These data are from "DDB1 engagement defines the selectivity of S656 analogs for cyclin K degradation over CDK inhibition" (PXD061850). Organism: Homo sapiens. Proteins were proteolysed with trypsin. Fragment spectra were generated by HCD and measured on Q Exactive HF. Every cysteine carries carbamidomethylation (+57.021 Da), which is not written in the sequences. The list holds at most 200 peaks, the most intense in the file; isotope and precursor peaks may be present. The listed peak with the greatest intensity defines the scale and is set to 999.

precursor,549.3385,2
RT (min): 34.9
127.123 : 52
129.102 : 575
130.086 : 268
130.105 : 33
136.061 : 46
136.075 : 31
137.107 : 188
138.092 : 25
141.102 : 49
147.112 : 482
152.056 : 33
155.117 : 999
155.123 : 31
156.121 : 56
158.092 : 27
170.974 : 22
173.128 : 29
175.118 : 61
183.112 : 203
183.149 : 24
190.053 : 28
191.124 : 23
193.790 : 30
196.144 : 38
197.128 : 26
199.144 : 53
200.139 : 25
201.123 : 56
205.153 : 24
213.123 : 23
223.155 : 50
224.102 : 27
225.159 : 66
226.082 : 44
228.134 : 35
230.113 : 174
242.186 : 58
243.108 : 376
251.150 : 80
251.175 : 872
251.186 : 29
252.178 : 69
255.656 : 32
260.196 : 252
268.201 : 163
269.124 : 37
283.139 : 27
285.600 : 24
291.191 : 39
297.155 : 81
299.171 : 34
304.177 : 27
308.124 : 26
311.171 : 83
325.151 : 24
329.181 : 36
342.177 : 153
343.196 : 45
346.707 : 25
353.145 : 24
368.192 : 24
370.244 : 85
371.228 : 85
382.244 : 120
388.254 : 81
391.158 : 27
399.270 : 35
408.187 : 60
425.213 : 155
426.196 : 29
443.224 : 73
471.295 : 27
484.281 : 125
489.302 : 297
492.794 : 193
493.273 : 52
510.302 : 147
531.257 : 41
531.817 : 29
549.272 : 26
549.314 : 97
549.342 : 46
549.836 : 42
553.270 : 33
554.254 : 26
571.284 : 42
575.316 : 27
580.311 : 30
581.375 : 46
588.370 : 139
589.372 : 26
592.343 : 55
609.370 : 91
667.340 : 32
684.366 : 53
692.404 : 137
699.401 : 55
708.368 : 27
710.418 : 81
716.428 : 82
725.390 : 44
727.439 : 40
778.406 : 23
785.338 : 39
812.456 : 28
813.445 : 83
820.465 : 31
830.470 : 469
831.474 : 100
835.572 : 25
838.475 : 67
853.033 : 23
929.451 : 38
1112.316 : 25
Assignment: (+26.02)-LKNQVTQLK [strong]
Theoretical neutral mass: 1096.6604 Da
Precursor mass error: +1.8 ppm
Cleavages seen: 7 of 8
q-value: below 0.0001
Observed mass: 1096.662 Da
Order taken from the database: L1-K2
Peak identities: 147.112 (y1); 260.196 (y2); 388.254 (y3); 489.302 (y4); 588.370 (y5); 716.428 (y6); 830.470 (y7); 268.201 (b2); 382.244 (b3); 510.302 (b4); 255.656 (b4^2); 609.370 (b5); 710.418 (b6); 838.475 (b7); 129.102 (y1-18); 130.086 (y1-17); 242.186 (y2-18); 370.244 (y3-18); 371.228 (y3-17); 471.295 (y4-18); 699.401 (y6-17); 812.456 (y7-18); 813.445 (y7-17); 251.175 (b2-17); 493.273 (b4-17); 592.343 (b5-17); 692.404 (b6-18); 346.707 (b6-18^2); 820.465 (b7-18); 581.375 (a5); 173.128 (int. VT-28); 183.112 (int. VT-18); 200.139 (int. QV-28); 201.123 (int. VT); 228.134 (int. QV); 230.113 (int. TQ); 243.108 (int. NQ); 311.171 (int. QVT-18); 329.181 (int. QVT); 342.177 (int. NQV); 343.196 (int. TQL); 443.224 (int. NQVT); 130.105 (y1-18 isotope); 252.178 (b2-17 isotope); 589.372 (y5 isotope); 831.474 (y7 isotope)